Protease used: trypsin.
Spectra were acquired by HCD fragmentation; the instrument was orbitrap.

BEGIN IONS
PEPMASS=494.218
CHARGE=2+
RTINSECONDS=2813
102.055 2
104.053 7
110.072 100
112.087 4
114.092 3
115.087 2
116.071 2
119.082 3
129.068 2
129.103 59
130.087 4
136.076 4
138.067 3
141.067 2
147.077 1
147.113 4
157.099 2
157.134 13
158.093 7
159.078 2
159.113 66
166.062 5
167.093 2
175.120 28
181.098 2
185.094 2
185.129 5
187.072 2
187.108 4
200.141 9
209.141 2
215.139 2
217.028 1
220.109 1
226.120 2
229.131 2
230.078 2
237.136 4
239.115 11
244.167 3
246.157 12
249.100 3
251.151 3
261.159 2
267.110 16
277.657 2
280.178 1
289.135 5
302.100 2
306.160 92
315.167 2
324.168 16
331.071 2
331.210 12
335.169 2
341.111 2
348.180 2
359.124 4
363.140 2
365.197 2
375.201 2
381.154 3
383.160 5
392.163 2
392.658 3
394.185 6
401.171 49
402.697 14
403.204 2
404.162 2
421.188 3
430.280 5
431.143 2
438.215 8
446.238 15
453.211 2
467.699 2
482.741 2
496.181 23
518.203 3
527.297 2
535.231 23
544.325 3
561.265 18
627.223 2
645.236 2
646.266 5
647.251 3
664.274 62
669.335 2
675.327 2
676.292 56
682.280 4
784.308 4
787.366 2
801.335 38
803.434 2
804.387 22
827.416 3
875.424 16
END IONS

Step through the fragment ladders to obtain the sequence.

Precursor m/z 494.218 at 2+ works out to 986.421 Da neutral mass.

In the y series, reading runs from the C-terminus and begins at water plus a proton (19.018):
y1 175.120: +156.102 = R
y2 306.160: +131.040 = M
y3 421.188: +115.028 = D
y4 535.231: +114.043 = N
y5 664.274: +129.043 = E
y6 801.335: +137.061 = H
The whole peptide (MH+) lies 186.09 above the last y ion, matching a gap (could be W, or S + V, in either order)

b series, reading in from the N-terminus, initial value a proton (1.007):
b2 187.108: +186.101 = a gap (could be S + V, in either order)
b3 324.168: +137.060 = H
b4 453.211: +129.043 = E
b6 682.280: +229.069 = a gap (could be D + N, in either order)
MH+ - H2O - last b ion: 287.14 = a gap (could be M + R, or T + W, in either order)

Combined: (186.101 Da)HENDMR. These steps give only the mass of each gap.

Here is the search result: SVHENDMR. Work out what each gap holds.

SV accounts for the 186.101 gap (calc. 186.100).
Calculated mass 986.424 Da; observed 986.421 Da.

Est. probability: 99%
Peaks accounted for:
imm. E 102.06
imm. M 104.05
imm. H 110.07
imm. R-NH3 112.09
y(1)-NH3 158.09
a(2) 159.11
y(1) 175.12
b(2) 187.11
internal VH-CO 209.14
internal ND 230.08
internal VH 237.14
internal HE-CO 239.12
internal HE-H2O 249.10
internal HE 267.11
y(2)-NH3 289.14
y(2) 306.16
b(3) 324.17
internal END-H2O 341.11
internal END 359.12
internal HEN-H2O 363.14
internal HEN 381.15
y(6)-H2O++ 392.16
y(6)-NH3++ 392.66
y(6)++ 401.17
y(3)-NH3 404.16
y(3) 421.19
b(4) 453.21
internal HEND 496.18
y(4)-NH3 518.20
y(4) 535.23
y(5)-H2O 646.27
y(5)-NH3 647.25
y(5) 664.27
b(6) 682.28
y(6)-NH3 784.31
y(6) 801.34